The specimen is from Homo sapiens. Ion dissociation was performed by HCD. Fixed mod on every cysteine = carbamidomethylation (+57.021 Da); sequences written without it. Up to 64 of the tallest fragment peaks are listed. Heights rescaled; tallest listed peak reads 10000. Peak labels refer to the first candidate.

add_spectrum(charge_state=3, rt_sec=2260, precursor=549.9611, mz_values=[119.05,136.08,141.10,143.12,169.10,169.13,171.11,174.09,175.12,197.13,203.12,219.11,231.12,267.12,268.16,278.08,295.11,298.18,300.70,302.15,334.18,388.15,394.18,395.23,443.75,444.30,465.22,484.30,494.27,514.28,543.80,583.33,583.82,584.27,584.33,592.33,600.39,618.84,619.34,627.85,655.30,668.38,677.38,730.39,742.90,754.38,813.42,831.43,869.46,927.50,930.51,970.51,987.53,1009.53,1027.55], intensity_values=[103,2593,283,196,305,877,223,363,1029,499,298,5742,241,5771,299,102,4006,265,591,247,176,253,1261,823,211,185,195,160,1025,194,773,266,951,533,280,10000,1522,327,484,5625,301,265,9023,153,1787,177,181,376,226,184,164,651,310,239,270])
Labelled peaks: 175.12 y1; 600.39 y5; 300.70 y5++; 443.75 y8++; 987.53 y9; 494.27 y9++; 543.80 y10++; 592.33 y11++; 627.85 y12++; 677.38 y13++; 742.90 y14++; 295.11 b2; 394.18 b3; 465.22 b4; 484.30 y4-NH3; 869.46 y8-NH3; 970.51 y9-NH3; 583.33 y11-H2O++; 583.82 y11-NH3++; 618.84 y12-H2O++; 619.34 y12-NH3++; 668.38 y13-H2O++; 267.12 a2; 141.10 internal AP-CO; 143.12 internal VA-CO; 169.10 internal AP; 169.13 internal PV-CO; 171.11 internal VA; 197.13 internal PV; 203.12 internal MV-CO; 231.12 internal MV; 268.16 internal VAP; 298.18 internal PVT; 302.15 internal MVA; 388.15 internal TGND; 584.27 internal PVTGND; 136.08 immonium Y
Putative peptide: YMVAPVTGNDVGIRR
Confidence: high
Mods: none
Chemical formula: C71H118N22O21S
Precursor error: +3.2 ppm
Intensity explained: 84%
Observed mass: 1646.861 Da